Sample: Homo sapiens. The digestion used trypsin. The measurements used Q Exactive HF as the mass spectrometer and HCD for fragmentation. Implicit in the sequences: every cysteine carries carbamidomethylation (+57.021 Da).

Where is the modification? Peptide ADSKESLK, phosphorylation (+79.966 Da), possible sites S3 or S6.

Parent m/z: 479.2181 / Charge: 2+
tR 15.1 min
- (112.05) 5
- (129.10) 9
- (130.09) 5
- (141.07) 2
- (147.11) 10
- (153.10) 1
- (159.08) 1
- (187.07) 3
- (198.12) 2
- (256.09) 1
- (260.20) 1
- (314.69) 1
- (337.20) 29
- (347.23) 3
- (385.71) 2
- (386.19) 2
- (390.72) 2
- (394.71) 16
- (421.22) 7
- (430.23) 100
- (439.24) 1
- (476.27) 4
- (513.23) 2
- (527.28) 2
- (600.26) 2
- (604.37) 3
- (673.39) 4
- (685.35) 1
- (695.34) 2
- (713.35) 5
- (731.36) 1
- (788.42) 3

The site turns out to be S3: ADS(ph)KESLK. S3 fits y3 at 347.23, y4 at 476.27 and y5 at 604.37; the alternative, S6, fails to.

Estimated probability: 99%
Identified fragments: 147.11: y1, 260.20: y2, 347.23: y3, 476.27: y4, 604.37: y5, 386.19: y6²⁺, 187.07: b2, 129.10: y1-H2O, 130.09: y1-NH3, 673.39: y6-H3PO4, 337.20: y6-H3PO4²⁺, 788.42: y7-H3PO4, 394.71: y7-H3PO4²⁺, 256.09: b3-H3PO4, 513.23: b5-H3PO4, 600.26: b6-H3PO4, 713.35: b7-H3PO4, 159.08: a2, 430.23: precursor-H3PO4²⁺